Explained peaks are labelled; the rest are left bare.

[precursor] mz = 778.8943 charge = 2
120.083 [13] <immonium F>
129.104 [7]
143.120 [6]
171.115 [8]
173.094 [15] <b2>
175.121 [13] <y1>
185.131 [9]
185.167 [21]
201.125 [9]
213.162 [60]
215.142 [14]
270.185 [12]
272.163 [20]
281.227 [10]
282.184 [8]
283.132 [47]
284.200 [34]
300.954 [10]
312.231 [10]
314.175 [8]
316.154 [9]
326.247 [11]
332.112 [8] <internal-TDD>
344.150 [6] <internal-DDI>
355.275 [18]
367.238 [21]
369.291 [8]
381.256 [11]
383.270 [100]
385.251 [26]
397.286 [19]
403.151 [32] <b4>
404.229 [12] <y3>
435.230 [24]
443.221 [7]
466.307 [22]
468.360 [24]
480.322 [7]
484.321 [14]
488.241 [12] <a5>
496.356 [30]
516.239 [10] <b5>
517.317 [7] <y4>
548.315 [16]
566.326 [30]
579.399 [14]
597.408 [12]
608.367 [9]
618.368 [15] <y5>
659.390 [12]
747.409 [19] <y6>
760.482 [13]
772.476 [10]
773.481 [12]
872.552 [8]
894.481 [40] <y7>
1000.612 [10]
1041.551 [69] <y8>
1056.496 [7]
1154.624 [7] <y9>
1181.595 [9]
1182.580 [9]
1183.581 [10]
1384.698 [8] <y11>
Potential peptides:
1. ATDDIFFETITQR: 99%
Theoretical neutral mass: 1555.7518 Da
Backbone bonds with an ion: 9 of 12
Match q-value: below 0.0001
Measured neutral mass: 1555.774 Da
Residues whose order the peaks leave open: A1-T2, T11-Q12
Apparently also in the isolation window: LAEELQVIGLTNVR (2+, m/z 777.96): 185.131: b2; 314.175: b3; 443.221: b4; 659.390: y6; 772.476: y7

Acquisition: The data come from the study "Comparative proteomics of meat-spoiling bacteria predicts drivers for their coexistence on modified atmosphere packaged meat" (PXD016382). Sample details: material: bacterial cells; medium: meat simulation medium; time: exponential growth phase. Digested with trypsin. How were the spectra acquired? On Q Exactive HF-X, using HCD.